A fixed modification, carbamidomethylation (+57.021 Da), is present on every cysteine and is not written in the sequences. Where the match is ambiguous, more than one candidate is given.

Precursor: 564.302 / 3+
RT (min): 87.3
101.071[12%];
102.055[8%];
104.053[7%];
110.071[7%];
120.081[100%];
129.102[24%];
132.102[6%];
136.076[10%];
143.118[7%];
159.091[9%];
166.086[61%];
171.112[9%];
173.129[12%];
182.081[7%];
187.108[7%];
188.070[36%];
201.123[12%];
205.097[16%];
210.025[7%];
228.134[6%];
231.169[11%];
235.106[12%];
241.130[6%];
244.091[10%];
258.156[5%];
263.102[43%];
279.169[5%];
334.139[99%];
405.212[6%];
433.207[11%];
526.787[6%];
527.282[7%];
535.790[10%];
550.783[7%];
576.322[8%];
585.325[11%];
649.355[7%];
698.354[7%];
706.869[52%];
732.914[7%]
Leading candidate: TRMPKVQQTVQDLF
Assignment confidence: 90%
Close rivals: nothing close
Modifications: none | Chemical formula: C74H123N21O22S | Bond coverage: 6 of 13 | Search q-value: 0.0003 | From protein: Stress-70 protein, mitochondrial (HSPA9, P38646) | Taxon: Homo sapiens | Termini: one end was not made by the enzyme
Matched peaks: 101.071 immonium Q | 104.053 immonium M | 120.081 immonium F | 166.086 y1 | 173.129 int(TV-28) | 201.123 int(TV) | 228.134 int(VQ) | 241.130 b2-17 | 244.091 int(QD) | 258.156 b2 | 279.169 y2 | 526.787 b9-18^2 | 527.282 b9-17^2 | 535.790 b9^2 | 576.322 b10-18^2 | 585.325 b10^2 | 649.355 b11^2 | 698.354 b12-17^2 | 706.869 b12^2

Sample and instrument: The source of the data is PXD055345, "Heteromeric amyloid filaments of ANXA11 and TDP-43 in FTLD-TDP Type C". The biological material was derived from Homo sapiens. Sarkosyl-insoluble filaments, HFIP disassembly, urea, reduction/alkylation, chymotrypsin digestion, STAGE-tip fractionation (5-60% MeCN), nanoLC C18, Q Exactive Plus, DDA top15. Conditions of this sample: material: prefrontal cortex, sarkosyl-insoluble filament extract; clinical group: FTLD-TDP type C; extract: sarkosyl-insoluble, chymotrypsin digest; fraction: 1. Protease: chymotrypsin. Instrument = Q Exactive Plus; fragmentation = HCD.